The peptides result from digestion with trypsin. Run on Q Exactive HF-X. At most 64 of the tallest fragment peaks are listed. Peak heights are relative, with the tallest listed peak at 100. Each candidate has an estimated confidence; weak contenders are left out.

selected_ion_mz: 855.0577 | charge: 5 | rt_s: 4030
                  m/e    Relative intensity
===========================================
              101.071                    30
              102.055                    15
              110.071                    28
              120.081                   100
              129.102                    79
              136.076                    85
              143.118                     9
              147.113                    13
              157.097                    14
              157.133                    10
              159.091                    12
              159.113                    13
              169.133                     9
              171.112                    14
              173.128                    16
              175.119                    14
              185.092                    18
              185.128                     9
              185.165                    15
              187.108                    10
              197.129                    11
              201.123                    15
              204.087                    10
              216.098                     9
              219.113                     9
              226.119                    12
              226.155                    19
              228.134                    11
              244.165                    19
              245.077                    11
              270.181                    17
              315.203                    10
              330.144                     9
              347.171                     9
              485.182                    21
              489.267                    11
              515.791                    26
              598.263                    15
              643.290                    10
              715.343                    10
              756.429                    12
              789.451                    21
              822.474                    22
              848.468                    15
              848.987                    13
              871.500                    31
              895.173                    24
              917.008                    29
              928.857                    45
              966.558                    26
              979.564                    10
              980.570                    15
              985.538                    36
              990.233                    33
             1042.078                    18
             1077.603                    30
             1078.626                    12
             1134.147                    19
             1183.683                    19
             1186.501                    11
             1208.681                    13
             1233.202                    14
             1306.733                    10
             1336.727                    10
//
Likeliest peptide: EMQGGLVGSDETVALTAFVVIALHHGLAVLPDKNSEQLRR
Assignment confidence: 0.90
Molecular formula: C187H308N54O58S
Calculated mass: 4270.2532 Da
Mass error: -0.3 ppm
Intensity explained: 70%
Bond coverage: 16 of 39
Precursor neutral mass: 4270.252 Da
Ion assignments: 101.071 Imm-Q; 102.055 a1+; 110.071 Imm-H; 120.081 Imm-F; 129.102 VG-CO internal; 143.118 GL-CO internal; 157.097 VG internal; 157.133 AL-CO internal; 171.112 GL internal; 173.128 TV-CO internal; 175.119 y1+; 185.128 AL internal; 201.123 TV internal; 219.113 AF internal; 228.134 GGL internal; 245.077 DE internal; 270.181 GLV internal; 485.182 b5-H2O+; 515.791 y8++; 598.263 b6-H2O+; 715.343 b7+; 756.429 y20+++; 789.451 y21+++; 822.474 y22+++; 848.468 y15++; 871.500 y23+++; 895.173 y24+++; 917.008 y16++; 928.857 y25+++; 966.558 y26+++; 985.538 y17++; 990.233 y27+++; 1042.078 y18++; 1077.603 y19++; 1134.147 y20++; 1183.683 y21++; 1186.501 b12-H2O+; 1233.202 y22++; 1306.733 y23++